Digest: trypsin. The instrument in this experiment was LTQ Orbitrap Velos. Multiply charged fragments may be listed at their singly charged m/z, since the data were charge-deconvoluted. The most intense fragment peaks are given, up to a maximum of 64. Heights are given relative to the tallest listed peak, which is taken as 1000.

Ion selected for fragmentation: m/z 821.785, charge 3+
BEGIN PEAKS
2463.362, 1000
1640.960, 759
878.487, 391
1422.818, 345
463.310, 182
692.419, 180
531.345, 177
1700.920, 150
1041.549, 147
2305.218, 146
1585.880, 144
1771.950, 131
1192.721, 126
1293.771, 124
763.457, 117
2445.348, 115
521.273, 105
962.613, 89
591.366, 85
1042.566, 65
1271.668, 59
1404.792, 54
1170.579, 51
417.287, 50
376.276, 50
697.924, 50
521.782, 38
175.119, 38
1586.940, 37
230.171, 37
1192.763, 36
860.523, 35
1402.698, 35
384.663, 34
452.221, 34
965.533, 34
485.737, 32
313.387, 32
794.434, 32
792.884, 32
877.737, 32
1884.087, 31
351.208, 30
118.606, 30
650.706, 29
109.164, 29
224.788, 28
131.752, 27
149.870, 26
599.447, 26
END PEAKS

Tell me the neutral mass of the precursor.
A neutral mass of 2462.333 Da follows from (m/z − 1.00728) × 3.

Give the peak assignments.
376.28 y1+ +K[TMT6plex]; 463.31 y2+ +S; 591.37 y3+ +Q; 692.42 y4+ +T; 763.46 y5+ +A; 878.49 y6+ +N[Deamidated]; 1041.55 y7+ +Y; 521.27 y7++; 1170.58 y8+ +E; 1402.70 y10+ +MT; 417.29 b3++ +[TMT6plex]-K[TMT6plex]FV; 962.61 b4+ +E; 531.35 b5++ +V; 1192.72 b6+ +M; 1293.77 b7+ +T; 1422.82 b8+ +E; 1585.88 b9+ +Y; 1700.92 b10+ +N[Deamidated]; 1771.95 b11+ +A; 1404.79 b8-H2O+; 2463.36 precursor+; 230.17 intact tag

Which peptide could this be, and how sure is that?
[TMT6plex]-K[TMT6plex]FVEVMTEYN[Deamidated]ATQSK[TMT6plex] (firm)

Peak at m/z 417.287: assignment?
m/z: 417.287 | Ion: b3++ | Description: the first 3 residues (KFV), charge 2+

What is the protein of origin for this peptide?
Syntaxin-1B (Stx1b, P61264), residues 125 to 139.